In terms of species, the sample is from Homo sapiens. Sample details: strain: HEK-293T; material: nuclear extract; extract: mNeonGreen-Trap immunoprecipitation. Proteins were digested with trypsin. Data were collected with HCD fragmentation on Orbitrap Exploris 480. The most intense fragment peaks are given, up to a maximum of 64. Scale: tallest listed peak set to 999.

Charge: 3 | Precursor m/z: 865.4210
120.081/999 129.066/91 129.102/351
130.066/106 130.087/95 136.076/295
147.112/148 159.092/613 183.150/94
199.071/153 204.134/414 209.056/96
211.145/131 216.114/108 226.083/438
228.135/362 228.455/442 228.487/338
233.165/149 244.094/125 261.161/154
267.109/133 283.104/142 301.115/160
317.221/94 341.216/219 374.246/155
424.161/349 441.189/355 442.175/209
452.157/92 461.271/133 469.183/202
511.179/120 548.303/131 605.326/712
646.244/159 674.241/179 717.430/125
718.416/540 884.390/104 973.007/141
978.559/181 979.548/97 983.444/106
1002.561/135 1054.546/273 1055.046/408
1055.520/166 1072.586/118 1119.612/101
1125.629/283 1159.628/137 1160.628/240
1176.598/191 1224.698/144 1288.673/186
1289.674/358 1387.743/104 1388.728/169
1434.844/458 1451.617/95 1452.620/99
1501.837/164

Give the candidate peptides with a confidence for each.
ENGWYDEEHPLVFLFLGSSGIGK [99%]

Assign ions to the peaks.
- imm F, 120.081
- y1-H2O, 129.102
- y1-NH3, 130.087
- imm Y, 136.076
- y1, 147.112
- imm W, 159.092
- internal PL-CO, 183.150
- y2, 204.134
- internal PL, 211.145
- b2-H2O, 226.083
- internal GIG, 228.135
- internal FL-CO, 233.165
- b2, 244.094
- internal FL, 261.161
- internal EH, 267.109
- b3-H2O, 283.104
- b3, 301.115
- y3, 317.221
- y4, 374.246
- y5, 461.271
- b4-H2O, 469.183
- internal DEEH, 511.179
- y6, 548.303
- y7, 605.326
- internal PLVFLF, 717.430
- y8, 718.416
- y18^2, 973.007
- y10, 978.559
- y19^2, 1054.546
- y19^2+i, 1055.046
- y11, 1125.629
- y12, 1224.698
- y14, 1434.844
- b12-H2O, 1451.617
- b12-NH3, 1452.620

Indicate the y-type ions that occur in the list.
y1, y2, y3, y4, y5, y6, y7, y8, y10, y11, y12, y14, y18 and y19.

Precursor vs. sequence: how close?
Taking 865.4236 as the calculated m/z, the error equals -3.0 ppm.